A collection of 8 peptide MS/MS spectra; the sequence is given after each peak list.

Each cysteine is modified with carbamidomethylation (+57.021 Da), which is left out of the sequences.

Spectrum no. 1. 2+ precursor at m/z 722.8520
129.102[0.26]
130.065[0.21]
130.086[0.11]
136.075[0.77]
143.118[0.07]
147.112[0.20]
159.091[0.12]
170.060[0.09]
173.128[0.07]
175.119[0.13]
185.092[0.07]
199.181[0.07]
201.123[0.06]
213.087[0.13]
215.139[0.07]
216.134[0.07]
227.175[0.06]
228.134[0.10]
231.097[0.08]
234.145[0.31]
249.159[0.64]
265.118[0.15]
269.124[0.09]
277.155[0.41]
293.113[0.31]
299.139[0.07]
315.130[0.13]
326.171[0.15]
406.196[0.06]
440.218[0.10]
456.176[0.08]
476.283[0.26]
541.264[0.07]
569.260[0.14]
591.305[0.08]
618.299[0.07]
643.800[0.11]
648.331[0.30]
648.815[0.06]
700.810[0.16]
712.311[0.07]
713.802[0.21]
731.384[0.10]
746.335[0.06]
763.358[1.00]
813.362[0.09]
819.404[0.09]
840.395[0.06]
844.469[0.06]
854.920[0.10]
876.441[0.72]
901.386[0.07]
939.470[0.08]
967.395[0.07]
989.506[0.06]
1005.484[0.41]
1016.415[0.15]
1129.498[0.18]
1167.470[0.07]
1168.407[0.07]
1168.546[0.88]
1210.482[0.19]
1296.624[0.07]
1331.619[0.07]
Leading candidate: LYYEIN[Deamidated]GDTSLR
Chance of being right: 0.99
Marked peaks:
129.102[0.26] = ?
130.065[0.21] = ?
130.086[0.11] = ?
136.075[0.77] = immonium Y
143.118[0.07] = ?
147.112[0.20] = ?
159.091[0.12] = ?
170.060[0.09] = ?
173.128[0.07] = SL-CO internal
175.119[0.13] = y1+
185.092[0.07] = ?
199.181[0.07] = ?
201.123[0.06] = SL internal
213.087[0.13] = ?
215.139[0.07] = ?
216.134[0.07] = ?
227.175[0.06] = ?
228.134[0.10] = ?
231.097[0.08] = ?
234.145[0.31] = ?
249.159[0.64] = a2+
265.118[0.15] = YE-CO internal
269.124[0.09] = ?
277.155[0.41] = b2+
293.113[0.31] = YE internal
299.139[0.07] = ?
315.130[0.13] = ?
326.171[0.15] = ?
406.196[0.06] = YEI internal
440.218[0.10] = b3+
456.176[0.08] = YYE internal
476.283[0.26] = y4+
541.264[0.07] = a4+
569.260[0.14] = b4+
591.305[0.08] = y5+
618.299[0.07] = ?
643.800[0.11] = ?
648.331[0.30] = y6+
648.815[0.06] = ?
700.810[0.16] = ?
712.311[0.07] = ?
713.802[0.21] = ?
731.384[0.10] = ?
746.335[0.06] = y7-NH3+
763.358[1.00] = y7+
813.362[0.09] = ?
819.404[0.09] = ?
840.395[0.06] = ?
844.469[0.06] = ?
854.920[0.10] = ?
876.441[0.72] = y8+
901.386[0.07] = ?
939.470[0.08] = ?
967.395[0.07] = ?
989.506[0.06] = ?
1005.484[0.41] = y9+
1016.415[0.15] = ?
1129.498[0.18] = ?
1167.470[0.07] = ?
1168.407[0.07] = ?
1168.546[0.88] = y10+
1210.482[0.19] = ?
1296.624[0.07] = ?
1331.619[0.07] = y11+

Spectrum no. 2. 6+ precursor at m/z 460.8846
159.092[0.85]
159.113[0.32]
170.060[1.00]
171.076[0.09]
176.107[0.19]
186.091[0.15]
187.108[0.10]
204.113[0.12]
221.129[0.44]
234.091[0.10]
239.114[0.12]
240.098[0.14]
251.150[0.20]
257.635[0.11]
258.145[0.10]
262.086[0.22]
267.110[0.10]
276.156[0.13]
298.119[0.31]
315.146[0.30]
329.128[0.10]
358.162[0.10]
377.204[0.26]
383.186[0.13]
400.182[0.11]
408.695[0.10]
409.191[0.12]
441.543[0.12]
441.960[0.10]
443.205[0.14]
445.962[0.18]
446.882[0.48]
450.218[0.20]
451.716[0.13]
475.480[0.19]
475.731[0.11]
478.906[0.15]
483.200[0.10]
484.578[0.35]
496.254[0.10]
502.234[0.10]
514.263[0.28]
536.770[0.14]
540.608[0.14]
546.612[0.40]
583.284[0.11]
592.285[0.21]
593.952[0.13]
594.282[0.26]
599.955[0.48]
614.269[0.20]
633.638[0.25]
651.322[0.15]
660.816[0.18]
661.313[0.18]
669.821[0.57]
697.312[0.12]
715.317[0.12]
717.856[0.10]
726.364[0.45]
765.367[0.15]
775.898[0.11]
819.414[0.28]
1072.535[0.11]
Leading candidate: WQQGNTFTCSVLHEGLHNHHTEK
Chance of being right: 0.99
Marked peaks:
159.092[0.85] = immonium W
159.113[0.32] = SV-CO internal
170.060[1.00] = ?
171.076[0.09] = ?
176.107[0.19] = ?
186.091[0.15] = QG internal
187.108[0.10] = SV internal
204.113[0.12] = ?
221.129[0.44] = ?
234.091[0.10] = TC-CO internal
239.114[0.12] = HT internal
240.098[0.14] = ?
251.150[0.20] = LH internal
257.635[0.11] = y4++
258.145[0.10] = y2-H2O+
262.086[0.22] = TC internal
267.110[0.10] = HE internal
276.156[0.13] = y2+
298.119[0.31] = b2-NH3+
315.146[0.30] = b2+
329.128[0.10] = ?
358.162[0.10] = ?
377.204[0.26] = y3+
383.186[0.13] = y6++
400.182[0.11] = ?
408.695[0.10] = ?
409.191[0.12] = ?
441.543[0.12] = ?
441.960[0.10] = ?
443.205[0.14] = b3+
445.962[0.18] = ?
446.882[0.48] = y11+++
450.218[0.20] = ?
451.716[0.13] = y7++
475.480[0.19] = ?
475.731[0.11] = ?
478.906[0.15] = ?
483.200[0.10] = b4-NH3+
484.578[0.35] = y12+++
496.254[0.10] = y4-H2O+
502.234[0.10] = ?
514.263[0.28] = y4+
536.770[0.14] = y9++
540.608[0.14] = ?
546.612[0.40] = y14+++
583.284[0.11] = ?
592.285[0.21] = y10-H2O++
593.952[0.13] = ?
594.282[0.26] = ?
599.955[0.48] = y15+++
614.269[0.20] = b5+
633.638[0.25] = y16+++
651.322[0.15] = y5+
660.816[0.18] = y11-H2O++
661.313[0.18] = y11-NH3++
669.821[0.57] = y11++
697.312[0.12] = b6-H2O+
715.317[0.12] = b6+
717.856[0.10] = y12-NH3++
726.364[0.45] = y12++
765.367[0.15] = y6+
775.898[0.11] = y13++
819.414[0.28] = y14++
1072.535[0.11] = y9+

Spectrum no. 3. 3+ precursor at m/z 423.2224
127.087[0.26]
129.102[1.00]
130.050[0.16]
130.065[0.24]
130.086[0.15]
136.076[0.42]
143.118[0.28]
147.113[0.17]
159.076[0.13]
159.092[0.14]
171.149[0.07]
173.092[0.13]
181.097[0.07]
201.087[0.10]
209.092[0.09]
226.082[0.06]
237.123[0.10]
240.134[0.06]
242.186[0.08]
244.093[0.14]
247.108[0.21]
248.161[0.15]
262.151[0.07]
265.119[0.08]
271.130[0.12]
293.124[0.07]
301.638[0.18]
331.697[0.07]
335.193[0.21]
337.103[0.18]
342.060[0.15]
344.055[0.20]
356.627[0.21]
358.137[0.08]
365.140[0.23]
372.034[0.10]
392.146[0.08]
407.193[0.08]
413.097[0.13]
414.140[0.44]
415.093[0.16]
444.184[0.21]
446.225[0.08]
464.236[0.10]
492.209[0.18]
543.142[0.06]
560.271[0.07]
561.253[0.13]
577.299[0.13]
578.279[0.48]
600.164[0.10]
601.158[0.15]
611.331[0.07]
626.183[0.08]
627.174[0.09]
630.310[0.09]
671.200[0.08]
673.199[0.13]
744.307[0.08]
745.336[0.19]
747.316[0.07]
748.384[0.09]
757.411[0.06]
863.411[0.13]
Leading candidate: IKYN[Deamidated]GINESTK
Chance of being right: 0.99
Marked peaks:
127.087[0.26] = ?
129.102[1.00] = y1-H2O+
130.050[0.16] = ?
130.065[0.24] = ?
130.086[0.15] = y1-NH3+
136.076[0.42] = immonium Y
143.118[0.28] = ?
147.113[0.17] = y1+
159.076[0.13] = ?
159.092[0.14] = ?
171.149[0.07] = ?
173.092[0.13] = ?
181.097[0.07] = ?
201.087[0.10] = ?
209.092[0.09] = ?
226.082[0.06] = ?
237.123[0.10] = ?
240.134[0.06] = ?
242.186[0.08] = b2+
244.093[0.14] = ?
247.108[0.21] = ?
248.161[0.15] = y2+
262.151[0.07] = ?
265.119[0.08] = ?
271.130[0.12] = ?
293.124[0.07] = ?
301.638[0.18] = ?
331.697[0.07] = ?
335.193[0.21] = y3+
337.103[0.18] = ?
342.060[0.15] = ?
344.055[0.20] = ?
356.627[0.21] = ?
358.137[0.08] = ?
365.140[0.23] = ?
372.034[0.10] = ?
392.146[0.08] = ?
407.193[0.08] = KYN[Deamidated] internal
413.097[0.13] = ?
414.140[0.44] = ?
415.093[0.16] = ?
444.184[0.21] = ?
446.225[0.08] = y4-H2O+
464.236[0.10] = y4+
492.209[0.18] = ?
543.142[0.06] = ?
560.271[0.07] = b5-NH3+
561.253[0.13] = y5-NH3+
577.299[0.13] = b5+
578.279[0.48] = y5+
600.164[0.10] = ?
601.158[0.15] = ?
611.331[0.07] = ?
626.183[0.08] = ?
627.174[0.09] = ?
630.310[0.09] = ?
671.200[0.08] = ?
673.199[0.13] = ?
744.307[0.08] = ?
745.336[0.19] = ?
747.316[0.07] = ?
748.384[0.09] = y7+
757.411[0.06] = ?
863.411[0.13] = y8+

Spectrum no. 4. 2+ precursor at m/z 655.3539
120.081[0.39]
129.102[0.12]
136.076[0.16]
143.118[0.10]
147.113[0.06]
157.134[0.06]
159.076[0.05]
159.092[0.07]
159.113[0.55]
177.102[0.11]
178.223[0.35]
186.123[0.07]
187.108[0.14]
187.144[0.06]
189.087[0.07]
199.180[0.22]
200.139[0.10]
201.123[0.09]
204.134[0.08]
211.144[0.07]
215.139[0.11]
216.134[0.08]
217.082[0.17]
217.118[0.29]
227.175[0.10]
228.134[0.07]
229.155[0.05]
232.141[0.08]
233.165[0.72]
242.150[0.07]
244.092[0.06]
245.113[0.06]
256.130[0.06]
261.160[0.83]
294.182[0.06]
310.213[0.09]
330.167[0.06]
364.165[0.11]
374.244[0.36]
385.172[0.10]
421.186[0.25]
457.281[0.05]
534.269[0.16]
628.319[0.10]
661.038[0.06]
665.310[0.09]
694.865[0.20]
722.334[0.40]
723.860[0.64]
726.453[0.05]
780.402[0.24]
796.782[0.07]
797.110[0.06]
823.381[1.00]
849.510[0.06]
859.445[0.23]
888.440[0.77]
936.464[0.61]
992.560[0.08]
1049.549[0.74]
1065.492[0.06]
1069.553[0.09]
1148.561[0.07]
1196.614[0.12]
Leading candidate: IFLITGMLGCGK
Chance of being right: 0.99
Marked peaks:
120.081[0.39] = immonium F
129.102[0.12] = y1-H2O+
136.076[0.16] = ?
143.118[0.10] = ?
147.113[0.06] = y1+
157.134[0.06] = ?
159.076[0.05] = TG internal
159.092[0.07] = ?
159.113[0.55] = ?
177.102[0.11] = ?
178.223[0.35] = ?
186.123[0.07] = y2-H2O+
187.108[0.14] = y2-NH3+
187.144[0.06] = IT-CO internal
189.087[0.07] = ?
199.180[0.22] = LI-CO internal
200.139[0.10] = ?
201.123[0.09] = ?
204.134[0.08] = y2+
211.144[0.07] = ?
215.139[0.11] = IT internal
216.134[0.08] = ?
217.082[0.17] = ?
217.118[0.29] = ?
227.175[0.10] = LI internal
228.134[0.07] = ?
229.155[0.05] = ?
232.141[0.08] = ?
233.165[0.72] = a2+
242.150[0.07] = ?
244.092[0.06] = ?
245.113[0.06] = ?
256.130[0.06] = ?
261.160[0.83] = b2+
294.182[0.06] = ?
310.213[0.09] = ?
330.167[0.06] = ?
364.165[0.11] = y3+
374.244[0.36] = b3+
385.172[0.10] = ?
421.186[0.25] = y4+
457.281[0.05] = ?
534.269[0.16] = y5+
628.319[0.10] = ?
661.038[0.06] = ?
665.310[0.09] = y6+
694.865[0.20] = ?
722.334[0.40] = y7+
723.860[0.64] = ?
726.453[0.05] = ?
780.402[0.24] = ?
796.782[0.07] = ?
797.110[0.06] = ?
823.381[1.00] = y8+
849.510[0.06] = ?
859.445[0.23] = ?
888.440[0.77] = ?
936.464[0.61] = y9+
992.560[0.08] = ?
1049.549[0.74] = y10+
1065.492[0.06] = ?
1069.553[0.09] = ?
1148.561[0.07] = ?
1196.614[0.12] = y11+

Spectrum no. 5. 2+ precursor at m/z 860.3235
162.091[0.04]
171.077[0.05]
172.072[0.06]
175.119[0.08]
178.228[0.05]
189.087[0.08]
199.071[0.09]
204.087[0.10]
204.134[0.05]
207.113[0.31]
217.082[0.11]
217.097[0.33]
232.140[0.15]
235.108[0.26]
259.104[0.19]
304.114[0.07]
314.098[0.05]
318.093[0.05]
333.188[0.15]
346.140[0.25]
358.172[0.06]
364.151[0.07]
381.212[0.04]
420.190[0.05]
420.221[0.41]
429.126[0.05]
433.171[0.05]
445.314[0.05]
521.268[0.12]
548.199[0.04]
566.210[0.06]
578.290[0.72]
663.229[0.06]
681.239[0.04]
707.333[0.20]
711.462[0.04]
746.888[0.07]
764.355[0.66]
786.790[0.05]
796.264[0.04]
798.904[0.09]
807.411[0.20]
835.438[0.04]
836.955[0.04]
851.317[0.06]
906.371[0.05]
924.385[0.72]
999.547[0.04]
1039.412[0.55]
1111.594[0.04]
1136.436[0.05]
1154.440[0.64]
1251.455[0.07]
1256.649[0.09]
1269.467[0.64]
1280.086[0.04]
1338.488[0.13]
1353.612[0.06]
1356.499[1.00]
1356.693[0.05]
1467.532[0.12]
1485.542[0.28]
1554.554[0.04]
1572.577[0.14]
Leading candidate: FSESDDDCGEGTSTGR
Chance of being right: 0.99
Marked peaks:
162.091[0.04] = ?
171.077[0.05] = TS-H2O internal
172.072[0.06] = ?
175.119[0.08] = y1+
178.228[0.05] = ?
189.087[0.08] = TS internal
199.071[0.09] = SE-H2O internal
204.087[0.10] = ?
204.134[0.05] = ?
207.113[0.31] = a2+
217.082[0.11] = SE internal
217.097[0.33] = b2-H2O+
232.140[0.15] = y2+
235.108[0.26] = b2+
259.104[0.19] = ?
304.114[0.07] = SES internal
314.098[0.05] = ?
318.093[0.05] = SDD internal
333.188[0.15] = y3+
346.140[0.25] = b3-H2O+
358.172[0.06] = ?
364.151[0.07] = b3+
381.212[0.04] = ?
420.190[0.05] = ?
420.221[0.41] = y4+
429.126[0.05] = ?
433.171[0.05] = b4-H2O+
445.314[0.05] = ?
521.268[0.12] = y5+
548.199[0.04] = b5-H2O+
566.210[0.06] = b5+
578.290[0.72] = y6+
663.229[0.06] = b6-H2O+
681.239[0.04] = b6+
707.333[0.20] = y7+
711.462[0.04] = ?
746.888[0.07] = ?
764.355[0.66] = y8+
786.790[0.05] = y15++
796.264[0.04] = b7+
798.904[0.09] = ?
807.411[0.20] = ?
835.438[0.04] = ?
836.955[0.04] = ?
851.317[0.06] = precursor-H2O++
906.371[0.05] = y9-H2O+
924.385[0.72] = y9+
999.547[0.04] = ?
1039.412[0.55] = y10+
1111.594[0.04] = ?
1136.436[0.05] = y11-H2O+
1154.440[0.64] = y11+
1251.455[0.07] = y12-H2O+
1256.649[0.09] = ?
1269.467[0.64] = y12+
1280.086[0.04] = ?
1338.488[0.13] = y13-H2O+
1353.612[0.06] = ?
1356.499[1.00] = y13+
1356.693[0.05] = ?
1467.532[0.12] = y14-H2O+
1485.542[0.28] = y14+
1554.554[0.04] = y15-H2O+
1572.577[0.14] = y15+

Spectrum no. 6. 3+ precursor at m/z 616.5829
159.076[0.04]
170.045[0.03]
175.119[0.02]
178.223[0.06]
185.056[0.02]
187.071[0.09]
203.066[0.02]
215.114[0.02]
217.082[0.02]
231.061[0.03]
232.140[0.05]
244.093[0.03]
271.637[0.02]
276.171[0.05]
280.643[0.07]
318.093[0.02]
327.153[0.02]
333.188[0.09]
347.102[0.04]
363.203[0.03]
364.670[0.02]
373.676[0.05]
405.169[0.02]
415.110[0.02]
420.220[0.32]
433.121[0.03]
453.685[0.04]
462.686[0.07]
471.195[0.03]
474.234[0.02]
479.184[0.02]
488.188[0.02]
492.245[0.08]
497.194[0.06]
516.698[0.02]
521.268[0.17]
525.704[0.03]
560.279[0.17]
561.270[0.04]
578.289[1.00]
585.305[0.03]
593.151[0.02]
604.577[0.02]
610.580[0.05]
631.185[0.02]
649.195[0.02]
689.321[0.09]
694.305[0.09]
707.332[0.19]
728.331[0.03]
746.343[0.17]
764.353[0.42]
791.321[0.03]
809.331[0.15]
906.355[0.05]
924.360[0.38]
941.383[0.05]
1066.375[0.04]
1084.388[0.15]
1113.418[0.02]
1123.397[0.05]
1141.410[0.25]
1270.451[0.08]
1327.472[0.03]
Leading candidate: KFSESDDDCGEGTSTGR
Chance of being right: 0.99
Marked peaks:
159.076[0.04] = GT internal
170.045[0.03] = ?
175.119[0.02] = y1+
178.223[0.06] = ?
185.056[0.02] = SD-H2O internal
187.071[0.09] = GE internal
203.066[0.02] = SD internal
215.114[0.02] = y2-NH3+
217.082[0.02] = SE internal
231.061[0.03] = DD internal
232.140[0.05] = y2+
244.093[0.03] = GEG internal
271.637[0.02] = ?
276.171[0.05] = b2+
280.643[0.07] = y6-H2O++
318.093[0.02] = SDD internal
327.153[0.02] = ?
333.188[0.09] = y3+
347.102[0.04] = CGE internal
363.203[0.03] = b3+
364.670[0.02] = ?
373.676[0.05] = y8-H2O++
405.169[0.02] = b7++
415.110[0.02] = ?
420.220[0.32] = y4+
433.121[0.03] = SDDD internal
453.685[0.04] = ?
462.686[0.07] = b8++
471.195[0.03] = ?
474.234[0.02] = b4-H2O+
479.184[0.02] = ?
488.188[0.02] = ?
492.245[0.08] = b4+
497.194[0.06] = ?
516.698[0.02] = ?
521.268[0.17] = y5+
525.704[0.03] = ?
560.279[0.17] = y6-H2O+
561.270[0.04] = b5-H2O+
578.289[1.00] = y6+
585.305[0.03] = ?
593.151[0.02] = ?
604.577[0.02] = ?
610.580[0.05] = precursor-H2O+++
631.185[0.02] = ?
649.195[0.02] = ?
689.321[0.09] = y7-H2O+
694.305[0.09] = b6+
707.332[0.19] = y7+
728.331[0.03] = ?
746.343[0.17] = y8-H2O+
764.353[0.42] = y8+
791.321[0.03] = b7-H2O+
809.331[0.15] = b7+
906.355[0.05] = b8-H2O+
924.360[0.38] = b8+
941.383[0.05] = ?
1066.375[0.04] = b9-H2O+
1084.388[0.15] = b9+
1113.418[0.02] = a10+
1123.397[0.05] = b10-H2O+
1141.410[0.25] = b10+
1270.451[0.08] = b11+
1327.472[0.03] = b12+

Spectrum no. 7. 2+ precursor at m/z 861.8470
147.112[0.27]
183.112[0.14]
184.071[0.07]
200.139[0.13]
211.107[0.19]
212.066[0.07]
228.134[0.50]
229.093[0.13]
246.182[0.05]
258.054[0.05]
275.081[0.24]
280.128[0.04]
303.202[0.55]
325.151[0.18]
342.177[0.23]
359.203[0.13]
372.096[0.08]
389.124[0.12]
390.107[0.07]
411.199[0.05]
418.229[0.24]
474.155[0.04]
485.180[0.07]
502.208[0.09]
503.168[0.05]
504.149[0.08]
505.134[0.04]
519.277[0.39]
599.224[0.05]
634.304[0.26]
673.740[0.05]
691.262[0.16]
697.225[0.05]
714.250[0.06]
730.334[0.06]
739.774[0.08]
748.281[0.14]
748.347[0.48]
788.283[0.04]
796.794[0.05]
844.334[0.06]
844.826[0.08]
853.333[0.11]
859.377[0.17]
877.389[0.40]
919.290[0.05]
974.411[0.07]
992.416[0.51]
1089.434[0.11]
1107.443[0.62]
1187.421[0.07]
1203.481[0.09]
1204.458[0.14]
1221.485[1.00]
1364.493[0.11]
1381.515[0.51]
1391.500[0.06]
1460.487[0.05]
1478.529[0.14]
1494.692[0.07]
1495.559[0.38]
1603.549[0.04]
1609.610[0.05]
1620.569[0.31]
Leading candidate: LNNCNDDENDTDGVK
Chance of being right: 0.99
Marked peaks:
147.112[0.27] = y1+
183.112[0.14] = ?
184.071[0.07] = ?
200.139[0.13] = a2+
211.107[0.19] = b2-NH3+
212.066[0.07] = ?
228.134[0.50] = b2+
229.093[0.13] = NN internal
246.182[0.05] = y2+
258.054[0.05] = ?
275.081[0.24] = NC internal
280.128[0.04] = ?
303.202[0.55] = y3+
325.151[0.18] = b3-NH3+
342.177[0.23] = b3+
359.203[0.13] = ?
372.096[0.08] = ?
389.124[0.12] = NNC internal
390.107[0.07] = CND internal
411.199[0.05] = ?
418.229[0.24] = y4+
474.155[0.04] = ?
485.180[0.07] = b4-NH3+
502.208[0.09] = b4+
503.168[0.05] = NNCN internal
504.149[0.08] = NCND internal
505.134[0.04] = CNDD internal
519.277[0.39] = y5+
599.224[0.05] = b5-NH3+
634.304[0.26] = y6+
673.740[0.05] = ?
691.262[0.16] = y12++
697.225[0.05] = ?
714.250[0.06] = b6-NH3+
730.334[0.06] = y7-H2O+
739.774[0.08] = y13-NH3++
748.281[0.14] = y13++
748.347[0.48] = y7+
788.283[0.04] = ?
796.794[0.05] = y14-NH3++
844.334[0.06] = ?
844.826[0.08] = ?
853.333[0.11] = precursor-NH3++
859.377[0.17] = y8-H2O+
877.389[0.40] = y8+
919.290[0.05] = ?
974.411[0.07] = y9-H2O+
992.416[0.51] = y9+
1089.434[0.11] = ?
1107.443[0.62] = y10+
1187.421[0.07] = ?
1203.481[0.09] = y11-H2O+
1204.458[0.14] = ?
1221.485[1.00] = y11+
1364.493[0.11] = y12-NH3+
1381.515[0.51] = y12+
1391.500[0.06] = ?
1460.487[0.05] = b13-NH3+
1478.529[0.14] = y13-NH3+
1494.692[0.07] = ?
1495.559[0.38] = y13+
1603.549[0.04] = ?
1609.610[0.05] = y14+
1620.569[0.31] = ?

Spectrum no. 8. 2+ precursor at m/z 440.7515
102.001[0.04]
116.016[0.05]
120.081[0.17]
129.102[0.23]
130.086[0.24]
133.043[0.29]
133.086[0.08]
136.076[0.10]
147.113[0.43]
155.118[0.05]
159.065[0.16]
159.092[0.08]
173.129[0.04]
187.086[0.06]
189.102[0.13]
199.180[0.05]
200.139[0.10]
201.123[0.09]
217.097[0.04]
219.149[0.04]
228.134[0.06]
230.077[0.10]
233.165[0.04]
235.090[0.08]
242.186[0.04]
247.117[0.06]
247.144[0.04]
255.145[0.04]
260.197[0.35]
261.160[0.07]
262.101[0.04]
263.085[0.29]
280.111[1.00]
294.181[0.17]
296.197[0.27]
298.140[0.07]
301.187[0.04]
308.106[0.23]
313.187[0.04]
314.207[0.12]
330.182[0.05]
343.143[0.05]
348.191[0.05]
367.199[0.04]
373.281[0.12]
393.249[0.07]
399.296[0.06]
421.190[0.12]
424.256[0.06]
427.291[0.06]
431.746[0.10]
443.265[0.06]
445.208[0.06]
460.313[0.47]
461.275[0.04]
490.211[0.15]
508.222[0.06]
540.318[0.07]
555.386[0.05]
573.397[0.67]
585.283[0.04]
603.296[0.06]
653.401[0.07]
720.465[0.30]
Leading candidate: CFLSLIK
Chance of being right: 0.99
Marked peaks:
102.001[0.04] = ?
116.016[0.05] = ?
120.081[0.17] = immonium F
129.102[0.23] = y1-H2O+
130.086[0.24] = y1-NH3+
133.043[0.29] = a1+
133.086[0.08] = ?
136.076[0.10] = ?
147.113[0.43] = y1+
155.118[0.05] = ?
159.065[0.16] = ?
159.092[0.08] = ?
173.129[0.04] = LS-CO internal
187.086[0.06] = ?
189.102[0.13] = ?
199.180[0.05] = ?
200.139[0.10] = ?
201.123[0.09] = LS internal
217.097[0.04] = ?
219.149[0.04] = ?
228.134[0.06] = ?
230.077[0.10] = ?
233.165[0.04] = FL-CO internal
235.090[0.08] = ?
242.186[0.04] = y2-H2O+
247.117[0.06] = ?
247.144[0.04] = ?
255.145[0.04] = ?
260.197[0.35] = y2+
261.160[0.07] = FL internal
262.101[0.04] = ?
263.085[0.29] = ?
280.111[1.00] = a2+
294.181[0.17] = ?
296.197[0.27] = LSL-H2O internal
298.140[0.07] = ?
301.187[0.04] = ?
308.106[0.23] = b2+
313.187[0.04] = ?
314.207[0.12] = LSL internal
330.182[0.05] = FLS-H2O internal
343.143[0.05] = ?
348.191[0.05] = FLS internal
367.199[0.04] = ?
373.281[0.12] = y3+
393.249[0.07] = ?
399.296[0.06] = ?
421.190[0.12] = b3+
424.256[0.06] = ?
427.291[0.06] = LSLI internal
431.746[0.10] = precursor-H2O++
443.265[0.06] = ?
445.208[0.06] = ?
460.313[0.47] = y4+
461.275[0.04] = FLSL internal
490.211[0.15] = b4-H2O+
508.222[0.06] = b4+
540.318[0.07] = ?
555.386[0.05] = y5-H2O+
573.397[0.67] = y5+
585.283[0.04] = ?
603.296[0.06] = b5-H2O+
653.401[0.07] = ?
720.465[0.30] = y6+

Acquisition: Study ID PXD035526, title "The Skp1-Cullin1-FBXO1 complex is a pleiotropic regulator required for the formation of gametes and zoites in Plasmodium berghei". The origin of the sample is Plasmodium berghei anka. The study examines the role of the SKP1/Cullin1/FBXO1 E3 ubiquitin ligase complex across Plasmodium berghei development. These runs are anti-HA co-immunoprecipitations of HA-tagged complex components (for example RBX1, SKP1, FBXO1, FBXL2, CDPK1) from purified gametocytes or ookinetes, compared with untagged wild-type controls, to identify interacting proteins. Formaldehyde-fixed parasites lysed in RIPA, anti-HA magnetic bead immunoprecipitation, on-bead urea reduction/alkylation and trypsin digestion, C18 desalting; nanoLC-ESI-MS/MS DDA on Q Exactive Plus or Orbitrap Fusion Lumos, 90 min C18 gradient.